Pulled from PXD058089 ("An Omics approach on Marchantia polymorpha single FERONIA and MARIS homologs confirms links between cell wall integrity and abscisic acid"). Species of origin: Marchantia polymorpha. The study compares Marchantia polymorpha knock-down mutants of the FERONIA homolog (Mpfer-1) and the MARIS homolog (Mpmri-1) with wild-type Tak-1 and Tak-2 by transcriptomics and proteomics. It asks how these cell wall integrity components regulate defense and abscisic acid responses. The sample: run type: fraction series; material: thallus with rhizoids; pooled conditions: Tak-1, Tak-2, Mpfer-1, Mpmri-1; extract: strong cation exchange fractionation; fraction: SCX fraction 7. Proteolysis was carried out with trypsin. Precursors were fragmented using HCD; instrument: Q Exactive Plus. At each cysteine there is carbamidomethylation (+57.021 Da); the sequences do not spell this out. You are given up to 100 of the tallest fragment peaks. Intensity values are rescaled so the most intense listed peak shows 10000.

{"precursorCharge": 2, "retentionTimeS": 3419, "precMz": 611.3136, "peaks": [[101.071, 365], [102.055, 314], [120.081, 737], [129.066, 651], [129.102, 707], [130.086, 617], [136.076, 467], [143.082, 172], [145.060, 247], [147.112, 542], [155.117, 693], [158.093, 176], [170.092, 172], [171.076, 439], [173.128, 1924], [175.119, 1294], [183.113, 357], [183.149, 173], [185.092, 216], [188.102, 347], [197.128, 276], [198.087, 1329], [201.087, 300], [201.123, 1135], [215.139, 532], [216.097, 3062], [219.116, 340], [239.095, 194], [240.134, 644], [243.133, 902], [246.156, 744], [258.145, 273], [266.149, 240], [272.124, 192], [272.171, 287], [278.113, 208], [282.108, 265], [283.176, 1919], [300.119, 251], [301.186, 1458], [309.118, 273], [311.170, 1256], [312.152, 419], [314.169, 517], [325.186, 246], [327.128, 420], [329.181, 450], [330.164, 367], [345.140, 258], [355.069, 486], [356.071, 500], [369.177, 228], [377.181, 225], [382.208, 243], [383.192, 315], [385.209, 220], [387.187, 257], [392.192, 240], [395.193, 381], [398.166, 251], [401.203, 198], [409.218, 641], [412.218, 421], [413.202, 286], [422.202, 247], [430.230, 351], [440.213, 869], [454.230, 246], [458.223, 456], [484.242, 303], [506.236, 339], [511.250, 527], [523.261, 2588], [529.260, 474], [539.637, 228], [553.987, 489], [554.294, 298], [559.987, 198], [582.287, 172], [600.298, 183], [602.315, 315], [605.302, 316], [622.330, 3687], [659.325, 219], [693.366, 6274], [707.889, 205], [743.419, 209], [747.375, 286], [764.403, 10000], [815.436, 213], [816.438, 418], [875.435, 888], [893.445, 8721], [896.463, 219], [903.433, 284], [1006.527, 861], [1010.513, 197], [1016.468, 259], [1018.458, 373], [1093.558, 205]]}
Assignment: AGSLEAAVNYAR
P(correct): 99%
Mods: none
Formula: C52H84N16O18
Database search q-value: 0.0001
Taxon: Marchantia polymorpha
Fragment assignments:
- 175.119: y1
- 246.156: y2
- 409.218: y3
- 523.261: y4
- 622.330: y5
- 693.366: y6
- 764.403: y7
- 893.445: y8
- 1006.527: y9
- 1093.558: y10
- 129.066: b2
- 216.097: b3
- 329.181: b4
- 458.223: b5
- 529.260: b6
- 600.298: b7
- 158.093: y1-NH3
- 392.192: y3-NH3
- 506.236: y4-NH3
- 605.302: y5-NH3
- 747.375: y7-NH3
- 875.435: y8-H2O
- 198.087: b3-H2O
- 311.170: b4-H2O
- 440.213: b5-H2O
- 511.250: b6-H2O
- 582.287: b7-H2O
- 101.071: a2
- 188.102: a3
- 301.186: a4
- 430.230: a5
- 143.082: internal-AA
- 145.060: internal-GS
- 173.128: internal-SL-CO
- 183.113: internal-SL-H2O
- 201.087: internal-EA
- 201.123: internal-SL
- 215.139: internal-LE-CO
- 240.134: internal-GSL-H2O
- 243.133: internal-LE
- 258.145: internal-GSL
- 272.124: internal-EAA
- 278.113: internal-NY
- 312.152: internal-SLE-H2O
- 314.169: internal-LEA
- 330.164: internal-SLE
- 377.181: internal-VNY
- 385.209: internal-LEAA
- 387.187: internal-GSLE
- 401.203: internal-SLEA
- 102.055: imm. E
- 136.076: imm. Y